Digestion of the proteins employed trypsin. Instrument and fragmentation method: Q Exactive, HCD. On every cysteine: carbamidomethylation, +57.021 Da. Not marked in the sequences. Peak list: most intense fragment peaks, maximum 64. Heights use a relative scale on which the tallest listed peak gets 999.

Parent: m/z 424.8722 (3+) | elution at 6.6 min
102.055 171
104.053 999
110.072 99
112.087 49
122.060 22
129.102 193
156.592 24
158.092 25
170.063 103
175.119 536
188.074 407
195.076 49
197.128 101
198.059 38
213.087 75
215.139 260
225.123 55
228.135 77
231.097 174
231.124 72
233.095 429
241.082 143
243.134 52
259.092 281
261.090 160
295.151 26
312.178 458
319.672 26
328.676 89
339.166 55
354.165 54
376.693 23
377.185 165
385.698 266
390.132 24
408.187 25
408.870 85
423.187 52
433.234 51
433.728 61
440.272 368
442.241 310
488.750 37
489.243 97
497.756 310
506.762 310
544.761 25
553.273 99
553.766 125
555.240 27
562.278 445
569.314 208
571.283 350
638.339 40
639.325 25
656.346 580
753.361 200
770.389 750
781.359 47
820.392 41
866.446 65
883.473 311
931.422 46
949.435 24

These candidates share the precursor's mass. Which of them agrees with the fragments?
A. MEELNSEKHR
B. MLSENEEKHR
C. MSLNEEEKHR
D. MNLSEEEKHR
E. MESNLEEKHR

A - MEELNSEKHR. Matching b and y ions: 15 for A, 6 for B, 6 for C, 6 for D and 8 for E.

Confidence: high, 99%
Peak identities:
- y1, 175.119
- y2, 312.178
- y2++, 156.592
- y3, 440.272
- y4, 569.314
- y5, 656.346
- y5++, 328.676
- y6, 770.389
- y6++, 385.698
- y7, 883.473
- y7++, 442.241
- y8++, 506.762
- y9++, 571.283
- b2, 261.090
- b3, 390.132
- y1-NH3, 158.092
- y2-NH3, 295.151
- y5-H2O, 638.339
- y5-NH3, 639.325
- y5-H2O++, 319.672
- y6-NH3, 753.361
- y6-H2O++, 376.693
- y6-NH3++, 377.185
- y7-NH3, 866.446
- y7-H2O++, 433.234
- y7-NH3++, 433.728
- y8-H2O++, 497.756
- y9-H2O++, 562.278
- a2, 233.095
- int. EL-CO, 215.139
- int. EL-H2O, 225.123
- int. LN, 228.135
- int. EE-CO, 231.097
- int. EE-H2O, 241.082
- int. EL, 243.134
- int. EE, 259.092
- Imm-E, 102.055
- Imm-M, 104.053
- Imm-H, 110.072
- Imm-R-NH3, 112.087